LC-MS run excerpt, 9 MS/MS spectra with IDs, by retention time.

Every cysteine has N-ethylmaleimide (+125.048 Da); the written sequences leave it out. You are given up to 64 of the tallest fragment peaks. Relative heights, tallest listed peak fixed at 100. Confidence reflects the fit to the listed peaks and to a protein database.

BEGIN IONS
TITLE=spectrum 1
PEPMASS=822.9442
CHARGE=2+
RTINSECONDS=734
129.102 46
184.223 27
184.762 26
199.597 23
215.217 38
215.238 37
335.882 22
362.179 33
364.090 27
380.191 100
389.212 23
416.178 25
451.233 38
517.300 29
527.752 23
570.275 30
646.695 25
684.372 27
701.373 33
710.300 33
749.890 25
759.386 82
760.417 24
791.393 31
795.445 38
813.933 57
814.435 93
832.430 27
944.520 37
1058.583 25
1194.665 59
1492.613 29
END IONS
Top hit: ELHAHLLAQDKQNK
Conf.: 0.90
Modifications: none
Chemical formula: C71H117N23O22
Explained intensity: 51%
Protein's organism: Rattus norvegicus
Order not fixed by the main ion series: E1-H3, H5-L6, L7-D10, Q12-N13
Explained peaks: 380.191 -> b3+; 814.435 -> precursor-NH3++; 1194.665 -> y10+; 813.933 -> precursor-H2O++; 129.102 -> y1-H2O+; 451.233 -> b4+; 944.520 -> y8+; 701.373 -> b6+; 362.179 -> b3-H2O+; 570.275 -> b5-H2O+; 517.300 -> y4+; 749.890 -> b13++; 389.212 -> y3+

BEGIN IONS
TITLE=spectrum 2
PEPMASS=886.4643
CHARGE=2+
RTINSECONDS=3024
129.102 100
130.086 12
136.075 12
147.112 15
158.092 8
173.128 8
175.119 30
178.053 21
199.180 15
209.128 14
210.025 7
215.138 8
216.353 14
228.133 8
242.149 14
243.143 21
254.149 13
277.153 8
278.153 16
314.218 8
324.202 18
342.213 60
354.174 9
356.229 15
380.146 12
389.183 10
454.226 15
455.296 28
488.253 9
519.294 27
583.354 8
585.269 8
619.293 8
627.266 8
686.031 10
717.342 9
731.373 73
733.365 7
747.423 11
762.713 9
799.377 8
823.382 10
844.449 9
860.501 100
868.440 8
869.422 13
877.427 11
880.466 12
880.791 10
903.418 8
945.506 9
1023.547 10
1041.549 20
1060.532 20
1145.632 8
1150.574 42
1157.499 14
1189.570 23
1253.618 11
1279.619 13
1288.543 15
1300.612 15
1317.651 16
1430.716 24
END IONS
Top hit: GGKVLQEDTLPDLQMK
Conf.: 0.99
Modifications: none
Chemical formula: C76H130N20O26S
Explained intensity: 50%
Protein's organism: Rattus norvegicus
Order not fixed by the main ion series: G1-K3, P11-D12, L13-Q14
Explained peaks: 129.102 -> y1-H2O+; 731.373 -> y6+; 342.213 -> b4+; 455.296 -> b5+; 519.294 -> y4+; 1430.716 -> y12+; 1189.570 -> y10+; 243.143 -> b3+; 1041.549 -> b10+; 1060.532 -> y9+; 324.202 -> b4-H2O+; 278.153 -> y2+; 1300.612 -> y11-NH3+; 454.226 -> internal-PDLQ; 147.112 -> y1+; 130.086 -> y1-NH3+; 1253.618 -> b12+; 1023.547 -> b10-H2O+; 389.183 -> y3-NH3+; 945.506 -> y8+; 844.449 -> y7+; 314.218 -> a4+; 583.354 -> b6+; 585.269 -> internal-PDLQM

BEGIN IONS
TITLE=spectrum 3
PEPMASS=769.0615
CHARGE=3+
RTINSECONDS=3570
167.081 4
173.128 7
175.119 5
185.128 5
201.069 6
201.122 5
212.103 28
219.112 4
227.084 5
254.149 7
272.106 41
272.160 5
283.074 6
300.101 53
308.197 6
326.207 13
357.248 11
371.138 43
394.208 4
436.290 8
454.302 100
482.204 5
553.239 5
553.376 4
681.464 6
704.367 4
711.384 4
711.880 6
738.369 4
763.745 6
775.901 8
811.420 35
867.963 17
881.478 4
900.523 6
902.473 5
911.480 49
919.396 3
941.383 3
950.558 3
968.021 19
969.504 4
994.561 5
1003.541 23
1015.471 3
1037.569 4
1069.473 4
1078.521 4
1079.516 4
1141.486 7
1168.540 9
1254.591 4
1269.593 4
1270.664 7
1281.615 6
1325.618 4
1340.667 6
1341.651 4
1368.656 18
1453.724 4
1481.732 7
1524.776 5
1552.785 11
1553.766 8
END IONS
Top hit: ACALSIAESCRPGDKVPPIK
Conf.: 0.99
Modifications: only the fixed ones
Chemical formula: C100H165N27O31S2
Explained intensity: 66%
Protein's organism: Rattus norvegicus
Order not fixed by the main ion series: A1-C2, S9-R11, P12-D14, P18-K20
Explained peaks: 454.302 -> y4+; 300.101 -> b2+; 911.480 -> y16++; 371.138 -> b3+; 272.106 -> a2+; 811.420 -> y14++; 1003.541 -> y18++; 968.021 -> y17++; 867.963 -> y15++; 357.248 -> y3+; 775.901 -> y13++; 436.290 -> y4-H2O+; 254.149 -> internal-ALS-H2O; 173.128 -> internal-LS-CO; 308.197 -> internal-PPI; 681.464 -> y6+; 711.880 -> y12++ isotope; 201.122 -> internal-LS; 553.239 -> b5-H2O+; 185.128 -> internal-AL; 272.160 -> internal-ALS; 902.473 -> y16-H2O++; 711.384 -> y12++; 553.376 -> y5+; 950.558 -> y9+

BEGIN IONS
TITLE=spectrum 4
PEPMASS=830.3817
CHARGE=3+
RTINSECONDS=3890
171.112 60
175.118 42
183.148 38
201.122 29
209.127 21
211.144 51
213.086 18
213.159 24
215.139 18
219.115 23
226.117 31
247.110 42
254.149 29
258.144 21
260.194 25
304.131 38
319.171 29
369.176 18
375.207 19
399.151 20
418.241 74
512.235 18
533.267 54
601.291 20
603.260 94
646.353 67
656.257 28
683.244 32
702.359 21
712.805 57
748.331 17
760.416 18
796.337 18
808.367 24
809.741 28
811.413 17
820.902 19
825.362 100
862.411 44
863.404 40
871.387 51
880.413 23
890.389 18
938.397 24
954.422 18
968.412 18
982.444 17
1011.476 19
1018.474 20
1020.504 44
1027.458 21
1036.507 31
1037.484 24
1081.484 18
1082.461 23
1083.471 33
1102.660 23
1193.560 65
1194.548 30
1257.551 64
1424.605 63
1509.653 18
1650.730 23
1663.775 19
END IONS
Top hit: DADPLVTGAPGAPMDLQCHDANR
Conf.: 0.90
Modifications: only the fixed ones
Chemical formula: C103H161N31O37S2
Explained intensity: 17%
Protein's organism: Rattus norvegicus
Order not fixed by the main ion series: D1-P4, V6-A9, P10-G11, P13-D15, L16-N22
Explained peaks: 825.362 -> y14++; 1424.605 -> y11+; 712.805 -> y11++; 175.118 -> y1+; 1037.484 -> y19-NH3++; 399.151 -> b4+; 1081.484 -> y8+; 512.235 -> b5+; 748.331 -> y12++

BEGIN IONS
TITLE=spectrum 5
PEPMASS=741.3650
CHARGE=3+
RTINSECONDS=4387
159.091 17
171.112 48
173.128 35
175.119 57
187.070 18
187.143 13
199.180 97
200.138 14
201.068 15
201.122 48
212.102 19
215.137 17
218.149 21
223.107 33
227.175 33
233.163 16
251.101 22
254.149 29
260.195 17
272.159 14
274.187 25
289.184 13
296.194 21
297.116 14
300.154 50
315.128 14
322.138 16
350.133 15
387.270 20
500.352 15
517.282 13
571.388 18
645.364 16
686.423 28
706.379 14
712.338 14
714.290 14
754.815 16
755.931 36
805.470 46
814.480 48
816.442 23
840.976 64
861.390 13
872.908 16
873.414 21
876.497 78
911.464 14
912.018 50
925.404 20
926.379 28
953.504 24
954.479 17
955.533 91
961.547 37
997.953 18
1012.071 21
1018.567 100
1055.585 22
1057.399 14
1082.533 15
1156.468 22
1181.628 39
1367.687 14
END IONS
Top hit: LLSYASYCIEHGDLELAAK isolated at M+1
Conf.: 0.90
Modifications: only the fixed ones
Chemical formula: C100H153N23O32S
Explained intensity: 22%
Order not fixed by the main ion series: S3-Y4, A5-Y7, C8-I9, G12-L16, A18-K19
Explained peaks: 199.180 -> a2+; 201.122 -> y2-NH3+; 227.175 -> b2+; 953.504 -> y9+; 816.442 -> y8+; 218.149 -> y2+; 296.194 -> b3-H2O+; 873.414 -> y15++ isotope; 997.953 -> y17++; 872.908 -> y15++; 1082.533 -> y10+; 712.338 -> y12++; 200.138 -> y2-H2O+; 272.159 -> y3-NH3+; 289.184 -> y3+

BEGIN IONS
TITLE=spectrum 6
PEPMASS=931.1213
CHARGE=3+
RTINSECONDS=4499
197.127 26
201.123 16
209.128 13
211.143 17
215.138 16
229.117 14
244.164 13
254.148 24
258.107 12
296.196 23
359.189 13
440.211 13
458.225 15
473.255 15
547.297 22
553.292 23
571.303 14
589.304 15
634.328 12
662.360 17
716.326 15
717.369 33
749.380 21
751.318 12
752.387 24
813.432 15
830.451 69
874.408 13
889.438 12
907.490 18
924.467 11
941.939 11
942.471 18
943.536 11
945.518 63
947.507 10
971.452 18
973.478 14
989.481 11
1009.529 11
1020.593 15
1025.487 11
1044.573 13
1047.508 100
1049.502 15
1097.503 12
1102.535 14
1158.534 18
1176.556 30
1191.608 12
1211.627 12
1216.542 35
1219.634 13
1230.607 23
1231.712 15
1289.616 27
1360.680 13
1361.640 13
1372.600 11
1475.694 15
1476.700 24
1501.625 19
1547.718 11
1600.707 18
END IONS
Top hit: MKPIEEGLEDDDEVFVPVSPAHQLP
Conf.: 0.90
Modifications: none
Chemical formula: C124H191N29O42S
Explained intensity: 28%
Order not fixed by the main ion series: M1-D12, P17-V18, P20-P25
Explained peaks: 830.451 -> y8-H2O+; 945.518 -> y9+; 296.196 -> internal-VPV; 547.297 -> internal-PAHQL; 749.380 -> y7+; 1501.625 -> b13+; 1600.707 -> b14+; 662.360 -> y6+; 211.143 -> y2-H2O+; 473.255 -> y9++; 589.304 -> internal-PVSPAH; 1044.573 -> y10+; 874.408 -> b15++; 751.318 -> b13++; 1372.600 -> b12+
Further peaks fit a co-eluting peptide: LTVADALEPVQFEDGQK (2+, m/z 930.47): 215.138 -> b2+; 571.303 -> b6+; 813.432 -> b8+; 1047.508 -> y9+; 1176.556 -> y10+; 1475.694 -> y13+

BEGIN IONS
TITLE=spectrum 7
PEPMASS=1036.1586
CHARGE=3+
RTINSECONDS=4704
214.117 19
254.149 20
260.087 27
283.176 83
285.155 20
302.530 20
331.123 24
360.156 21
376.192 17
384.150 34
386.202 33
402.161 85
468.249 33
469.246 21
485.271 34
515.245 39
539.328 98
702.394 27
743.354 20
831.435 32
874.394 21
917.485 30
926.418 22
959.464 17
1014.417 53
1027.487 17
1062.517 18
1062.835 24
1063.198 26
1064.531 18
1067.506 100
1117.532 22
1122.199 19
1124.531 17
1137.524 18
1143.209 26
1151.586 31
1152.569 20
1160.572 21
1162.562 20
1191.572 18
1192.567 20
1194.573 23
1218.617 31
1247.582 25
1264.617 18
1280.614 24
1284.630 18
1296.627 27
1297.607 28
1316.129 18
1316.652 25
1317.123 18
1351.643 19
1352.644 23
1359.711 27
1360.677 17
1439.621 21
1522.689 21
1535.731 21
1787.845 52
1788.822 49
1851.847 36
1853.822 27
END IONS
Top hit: SGDAAIVEMVPGKPM[Oxidation]CVESFSQYPPLGR
Conf.: 0.90
Modifications: oxidation on M15
Chemical formula: C136H212N34O43S3
Explained intensity: 45%
Order not fixed by the main ion series: S1-D3, V7-E8, P11-K13, P14-V17, S19-F20, S21-Q22, P24-R28
Explained peaks: 1067.506 -> y18++; 539.328 -> y5+; 402.161 -> b5+; 283.176 -> internal-PGK; 1787.845 -> y15-CH4SO+; 515.245 -> b6+; 1851.847 -> y15+; 384.150 -> b5-H2O+; 1151.586 -> y10+; 917.485 -> y8+; 260.087 -> b3+; 702.394 -> y6+; 1296.627 -> y22++; 1280.614 -> y11+; 331.123 -> b4+; 926.418 -> y15++; 360.156 -> internal-VEM; 874.394 -> b9+; 254.149 -> internal-VPG; 743.354 -> b8+; 1264.617 -> y22-CH4SO++

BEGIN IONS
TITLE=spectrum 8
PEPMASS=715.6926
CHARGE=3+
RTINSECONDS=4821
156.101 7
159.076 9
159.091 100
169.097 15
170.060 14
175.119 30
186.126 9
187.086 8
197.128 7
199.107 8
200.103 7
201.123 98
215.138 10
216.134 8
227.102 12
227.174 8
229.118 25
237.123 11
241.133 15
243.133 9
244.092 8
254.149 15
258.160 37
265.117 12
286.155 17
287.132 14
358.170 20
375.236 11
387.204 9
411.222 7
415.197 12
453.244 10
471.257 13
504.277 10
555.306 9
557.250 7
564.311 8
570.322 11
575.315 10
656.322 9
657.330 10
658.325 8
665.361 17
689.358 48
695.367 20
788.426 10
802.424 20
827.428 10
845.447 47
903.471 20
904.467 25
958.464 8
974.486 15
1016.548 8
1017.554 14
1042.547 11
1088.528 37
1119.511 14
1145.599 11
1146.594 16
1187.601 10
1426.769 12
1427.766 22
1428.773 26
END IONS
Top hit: SAQALVEQMVNEGVNAESIR
Conf.: 0.99
Modifications: none
Chemical formula: C88H149N27O33S
Explained intensity: 29%
Protein's organism: Rattus norvegicus
Order not fixed by the main ion series: S1-A2, E7-Q8, S18-I19
Explained peaks: 689.358 -> y6+; 845.447 -> y8+; 1088.528 -> y10+; 175.119 -> y1+; 358.170 -> b4+; 974.486 -> y9+; 287.132 -> b3+; 471.257 -> b5+; 375.236 -> y3+; 570.322 -> b6+; 788.426 -> y7+; 1187.601 -> y11+; 827.428 -> b8+; 453.244 -> b5-H2O+; 504.277 -> y4+; 575.315 -> y5+; 159.076 -> b2+; 958.464 -> b9+

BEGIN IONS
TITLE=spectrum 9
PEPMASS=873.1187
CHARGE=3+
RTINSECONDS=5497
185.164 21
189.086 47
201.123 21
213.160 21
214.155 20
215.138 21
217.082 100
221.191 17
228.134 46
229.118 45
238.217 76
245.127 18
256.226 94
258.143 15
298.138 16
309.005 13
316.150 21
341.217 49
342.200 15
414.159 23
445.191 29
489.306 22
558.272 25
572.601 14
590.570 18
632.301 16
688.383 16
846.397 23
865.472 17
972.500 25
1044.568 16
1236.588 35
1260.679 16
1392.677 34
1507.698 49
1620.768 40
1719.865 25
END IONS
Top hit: SEVELVQIVIDGVNYLVDCEKK
Conf.: 0.99
Modifications: only the fixed ones
Chemical formula: C116H189N27O39S
Explained intensity: 64%
Protein's organism: Rattus norvegicus
Order not fixed by the main ion series: S1-E2, V6-I8, G12-V13, N14-L16, V17-D18, C19-K22
Explained peaks: 217.082 -> b2+; 341.217 -> internal-LVQ; 1507.698 -> y12+; 189.086 -> a2+; 228.134 -> internal-VQ; 229.118 -> internal-EV; 1620.768 -> y13+; 1236.588 -> y9+; 1392.677 -> y11+; 445.191 -> b4+; 558.272 -> b5+; 1719.865 -> y14+; 972.500 -> y16-NH3++; 846.397 -> y6+; 185.164 -> internal-LV-CO; 201.123 -> internal-EV-CO; 316.150 -> b3+; 213.160 -> internal-LV; 298.138 -> b3-H2O+; 632.301 -> y4+; 258.143 -> internal-EK; 342.200 -> internal-VEL

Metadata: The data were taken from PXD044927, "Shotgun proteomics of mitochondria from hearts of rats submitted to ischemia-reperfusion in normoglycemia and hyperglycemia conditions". Origin (species): Rattus norvegicus. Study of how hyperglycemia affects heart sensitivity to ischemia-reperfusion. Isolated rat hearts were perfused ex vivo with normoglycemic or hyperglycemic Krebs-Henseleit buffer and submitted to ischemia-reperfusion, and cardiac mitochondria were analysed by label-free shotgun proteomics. Sample conditions: material: cardiac mitochondria; treatment: ex vivo ischemia-reperfusion; medium: hyperglycemic Krebs-Henseleit buffer. The protease here was trypsin. Run on Q Exactive HF.